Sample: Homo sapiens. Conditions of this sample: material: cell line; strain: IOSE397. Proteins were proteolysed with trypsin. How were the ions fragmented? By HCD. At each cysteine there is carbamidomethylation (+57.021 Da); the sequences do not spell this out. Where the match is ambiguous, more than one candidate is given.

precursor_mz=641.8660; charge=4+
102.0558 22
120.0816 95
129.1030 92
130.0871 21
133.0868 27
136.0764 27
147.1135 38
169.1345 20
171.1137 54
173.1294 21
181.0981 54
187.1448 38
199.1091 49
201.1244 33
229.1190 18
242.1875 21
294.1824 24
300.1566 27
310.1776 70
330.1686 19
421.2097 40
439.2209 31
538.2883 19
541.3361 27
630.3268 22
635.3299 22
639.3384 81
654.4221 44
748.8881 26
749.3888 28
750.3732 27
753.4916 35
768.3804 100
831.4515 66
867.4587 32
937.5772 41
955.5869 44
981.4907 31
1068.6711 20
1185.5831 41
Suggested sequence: LKLGEIVTTIPTIGFNVETVEYK, 99%
Theoretical neutral mass: 2563.4149 Da; Intensity explained: 87%; Backbone bonds with an ion: 14 of 22; Observed mass: 2563.435 Da
Peak assignments:
102.0558 22 immonium E
120.0816 95 immonium F
129.1030 92 y_1-H2O
130.0871 21 y_1-NH3
133.0868 27 unassigned
136.0764 27 immonium Y
147.1135 38 y_1
169.1345 20 b_3-H2O(2+)
171.1137 54 int(LG)
173.1294 21 int(VT-CO)
181.0981 54 int(PT-H2O)
187.1448 38 unassigned
199.1091 49 int(PT)
201.1244 33 int(VT)
229.1190 18 int(VE)
242.1875 21 b_2
294.1824 24 unassigned
300.1566 27 int(LGE)
310.1776 70 y_2
330.1686 19 int(VET)
421.2097 40 y_3-H2O
439.2209 31 y_3
538.2883 19 y_4
541.3361 27 b_5
630.3268 22 int(PTIGFN)
635.3299 22 unassigned
639.3384 81 y_5
654.4221 44 b_6
748.8881 26 y_13(2+)
749.3888 28 y_13(2+) isotope
750.3732 27 y_6-H2O
753.4916 35 b_7
768.3804 100 y_6
831.4515 66 unassigned
867.4587 32 unassigned
937.5772 41 b_9-H2O
955.5869 44 b_9
981.4907 31 y_8
1068.6711 20 b_10
1185.5831 41 y_10